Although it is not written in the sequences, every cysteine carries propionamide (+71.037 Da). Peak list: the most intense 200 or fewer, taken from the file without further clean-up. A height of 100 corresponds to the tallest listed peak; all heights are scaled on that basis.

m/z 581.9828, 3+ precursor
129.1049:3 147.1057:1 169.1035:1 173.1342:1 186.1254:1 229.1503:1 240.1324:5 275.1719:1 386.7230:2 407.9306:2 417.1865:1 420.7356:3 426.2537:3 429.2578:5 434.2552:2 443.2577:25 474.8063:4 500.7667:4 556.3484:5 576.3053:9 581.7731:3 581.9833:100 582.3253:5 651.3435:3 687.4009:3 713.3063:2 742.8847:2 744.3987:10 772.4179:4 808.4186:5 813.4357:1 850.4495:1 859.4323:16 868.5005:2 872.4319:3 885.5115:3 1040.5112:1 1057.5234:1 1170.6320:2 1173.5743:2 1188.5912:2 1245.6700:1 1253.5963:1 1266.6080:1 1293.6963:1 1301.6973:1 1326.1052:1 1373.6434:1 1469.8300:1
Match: KLEKGESIDGMIPAQK
P(correct): 99%
Competing matches: none in contention
Modifications: none; Theoretical neutral mass: 1742.9237 Da; Mass error: +1.7 ppm; Bonds covered: 8 of 15; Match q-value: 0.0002; Protein: creatine kinase (ckmb, A0A8C4FDU7); Neutral mass: 1742.927 Da
Assigned peaks: 186.1254 internal-KG, 275.1719 y2, 434.2552 b8-H2O++, 443.2577 y4, 500.7667 b9++, 556.3484 b5, 576.3053 p-NH3+++, 581.9833 p+++, 651.3435 b12++, 742.8847 y14-H2O++, 744.3987 y7, 772.4179 b7, 808.4186 y15++, 859.4323 y8, 885.5115 b8, 1040.5112 b10-NH3, 1188.5912 b11, 1301.6973 b12

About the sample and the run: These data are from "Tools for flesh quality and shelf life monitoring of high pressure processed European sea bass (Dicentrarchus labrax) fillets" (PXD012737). The sample was obtained from Dicentrarchus labrax. The study tests how high pressure processing (600 MPa, 25 °C, 5 min) affects the quality and shelf life of European sea bass fillets stored at 2 °C, compared with unprocessed control fillets. Label-free SWATH-MS proteomics was run on pooled myofibrillar and sarcoplasmic protein extracts from control and processed fillets after short-term and long-term storage. Sample details: run type: pooled QC. Protein digestion was performed with trypsin. The instrument was TripleTOF 5600.